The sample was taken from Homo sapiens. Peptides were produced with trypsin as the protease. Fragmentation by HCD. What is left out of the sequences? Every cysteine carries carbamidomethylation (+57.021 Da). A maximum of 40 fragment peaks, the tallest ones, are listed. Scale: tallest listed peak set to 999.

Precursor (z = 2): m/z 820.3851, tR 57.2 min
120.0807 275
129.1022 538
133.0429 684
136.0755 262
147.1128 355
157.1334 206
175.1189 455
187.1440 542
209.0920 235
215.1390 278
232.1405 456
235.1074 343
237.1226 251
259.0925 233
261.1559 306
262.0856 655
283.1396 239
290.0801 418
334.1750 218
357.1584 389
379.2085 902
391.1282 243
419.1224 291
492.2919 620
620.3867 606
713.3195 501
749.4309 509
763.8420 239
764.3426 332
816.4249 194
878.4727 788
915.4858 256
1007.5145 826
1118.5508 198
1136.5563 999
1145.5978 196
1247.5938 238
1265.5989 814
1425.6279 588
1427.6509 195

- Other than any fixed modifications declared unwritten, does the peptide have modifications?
  No, none to report.

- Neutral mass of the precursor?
  1638.756 Da, the result of (m/z minus 1.00728) times 2.

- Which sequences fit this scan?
  1. LTCEEEEEKIFGR (high)

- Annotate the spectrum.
  1136.5563 y9
379.2085 y3
1007.5145 y8
1265.5989 y10
878.4727 y7
133.0429 Imm-C(cam)
262.0856 internal-TC
492.2919 y4
620.3867 y5
1425.6279 y11
187.1440 a2
749.4309 y6
713.3195 y11++
232.1405 y2
175.1189 y1
290.0801 internal-CE
357.1584 b3-H2O
764.3426 y12++ 13C
419.1224 internal-CEE
215.1390 b2
120.0807 Imm-F
391.1282 internal-TCE
763.8420 y12++
1247.5938 y10-H2O
259.0925 internal-EE
1118.5508 y9-H2O